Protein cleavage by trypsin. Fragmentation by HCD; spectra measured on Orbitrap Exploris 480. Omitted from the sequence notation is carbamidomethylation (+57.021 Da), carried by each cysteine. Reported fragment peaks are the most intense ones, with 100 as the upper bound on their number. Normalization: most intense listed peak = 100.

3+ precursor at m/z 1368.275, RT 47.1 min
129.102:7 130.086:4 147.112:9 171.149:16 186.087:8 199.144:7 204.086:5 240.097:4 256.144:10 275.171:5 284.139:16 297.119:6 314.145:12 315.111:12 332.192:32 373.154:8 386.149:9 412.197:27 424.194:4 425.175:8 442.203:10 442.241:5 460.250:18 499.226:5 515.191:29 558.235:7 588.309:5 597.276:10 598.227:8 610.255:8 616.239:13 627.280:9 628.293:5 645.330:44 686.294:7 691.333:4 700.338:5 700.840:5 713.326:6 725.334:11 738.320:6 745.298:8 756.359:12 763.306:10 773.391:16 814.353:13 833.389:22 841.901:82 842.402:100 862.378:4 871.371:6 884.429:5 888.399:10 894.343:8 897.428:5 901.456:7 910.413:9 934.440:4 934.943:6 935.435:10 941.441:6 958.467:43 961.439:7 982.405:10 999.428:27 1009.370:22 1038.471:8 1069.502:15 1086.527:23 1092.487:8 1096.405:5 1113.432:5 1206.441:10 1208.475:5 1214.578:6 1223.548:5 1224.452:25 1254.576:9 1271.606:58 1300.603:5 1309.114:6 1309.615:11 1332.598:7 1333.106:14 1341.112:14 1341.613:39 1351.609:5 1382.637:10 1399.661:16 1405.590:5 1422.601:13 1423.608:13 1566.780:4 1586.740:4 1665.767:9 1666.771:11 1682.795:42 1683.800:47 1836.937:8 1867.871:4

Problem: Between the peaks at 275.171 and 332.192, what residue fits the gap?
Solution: Gap of 57.021 observed, consistent with residue mass 57.021 for glycine (G).

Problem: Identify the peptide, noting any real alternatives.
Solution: VVPGCAETFMDSQPM[+15.9949]QGQQQGQPWQGQQGQQGQQGQK
Assignment confidence: almost certain, 98%
Next best: -

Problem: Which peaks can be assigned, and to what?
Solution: y(1)-H2O 129.102, y(1)-NH3 130.086, y(1) 147.112, a(2) 171.149, QG internal 186.087, b(2) 199.144, PW-CO internal 256.144, y(2) 275.171, PW internal 284.139, QGQ internal 314.145, PGC internal 315.111, y(3) 332.192, QPM[+15.9949] internal 373.154, PGCA internal 386.149, QPW internal 412.197, QGQQ internal 442.203, y(4)-H2O 442.241, y(4) 460.250, PGCAE internal 515.191, PM[+15.9949]QGQ internal 558.235, y(5) 588.309, PWQGQ internal 597.276, PGCAET internal 616.239, y(6) 645.330, PM[+15.9949]QGQQ internal 686.294, y(13)++ 700.338, y(13)++ isotope 700.840, b(7) 713.326, PWQGQQ internal 725.334, y(7)-NH3 756.359, y(7) 773.391, y(15)-NH3++ 833.389, y(15)++ 841.901, y(15)++ isotope 842.402, y(17)++ 934.440, y(17)++ isotope 934.943, y(9)-NH3 941.441, y(9) 958.467, b(9) 961.439, y(10)-NH3 1069.502, y(10) 1086.527, b(10) 1092.487, y(11) 1214.578, y(12)-NH3 1254.576, y(12) 1271.606, y(24)-CH4SO++ 1309.114, y(24)-CH4SO++ isotope 1309.615, y(24)-NH3++ 1332.598, y(24)-NH3++ isotope 1333.106, y(24)++ 1341.112, y(24)++ isotope 1341.613, y(13)-NH3 1382.637, y(13) 1399.661, b(13) 1422.601, b(13) isotope 1423.608, y(15)-NH3 1665.767, y(15)-NH3 isotope 1666.771, y(15) 1682.795, y(15) isotope 1683.800, y(17) 1867.871

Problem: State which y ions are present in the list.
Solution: y1, y2, y3, y4, y5, y6, y7, y9, y10, y11, y12, y13, y15, y17 and y24.

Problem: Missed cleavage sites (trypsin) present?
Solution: Zero.

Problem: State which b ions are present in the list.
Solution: b2, b7, b9, b10 and b13.

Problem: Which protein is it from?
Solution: 11S globulin (DARMORV10_A01P09420.1, A0A816XM00, Brassica napus), residues 109 to 145.